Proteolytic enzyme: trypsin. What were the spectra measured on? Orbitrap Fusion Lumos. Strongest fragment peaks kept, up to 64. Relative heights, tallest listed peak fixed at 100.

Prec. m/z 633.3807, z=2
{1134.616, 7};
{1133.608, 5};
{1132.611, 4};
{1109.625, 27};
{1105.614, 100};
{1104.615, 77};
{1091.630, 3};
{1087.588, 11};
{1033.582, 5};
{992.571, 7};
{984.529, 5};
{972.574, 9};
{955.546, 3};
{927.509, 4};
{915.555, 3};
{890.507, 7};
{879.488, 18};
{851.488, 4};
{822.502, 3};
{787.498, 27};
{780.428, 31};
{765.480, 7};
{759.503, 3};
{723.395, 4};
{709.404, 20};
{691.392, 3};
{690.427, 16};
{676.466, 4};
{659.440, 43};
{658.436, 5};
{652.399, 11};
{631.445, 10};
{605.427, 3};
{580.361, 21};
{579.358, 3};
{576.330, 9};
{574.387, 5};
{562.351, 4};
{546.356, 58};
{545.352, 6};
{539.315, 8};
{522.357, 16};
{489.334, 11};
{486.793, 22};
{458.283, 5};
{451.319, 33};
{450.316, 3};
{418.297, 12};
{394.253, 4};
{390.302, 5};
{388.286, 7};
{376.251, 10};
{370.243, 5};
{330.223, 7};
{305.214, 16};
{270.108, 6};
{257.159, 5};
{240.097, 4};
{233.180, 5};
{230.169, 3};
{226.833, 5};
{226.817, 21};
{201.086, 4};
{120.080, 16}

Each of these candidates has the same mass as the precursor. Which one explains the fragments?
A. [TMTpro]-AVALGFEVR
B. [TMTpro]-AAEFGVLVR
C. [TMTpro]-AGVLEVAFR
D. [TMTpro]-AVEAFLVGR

B, peptide [TMTpro]-AAEFGVLVR.

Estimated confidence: 99%
Identified fragments:
- y6, 690.427
- y8, 890.507
- b1, 376.251
- b3, 576.330
- b4, 723.395
- b5, 780.428
- b6, 879.488
- b7, 992.571
- b8, 1091.630
- y2-NH3, 257.159
- y3-NH3, 370.243
- a6, 851.488
- imm F, 120.080
- whole tag, 305.214
Likely interfering peptide: [TMTpro]-IAGLQQGFAEEK[TMTpro] (3+, m/z 633.70): y1 451.319, b2 489.334, b3 546.356, y2 580.361, b4 659.440, y3 709.404, b5 787.498, b6 915.555, y5 927.509, b7 972.574, y6 984.529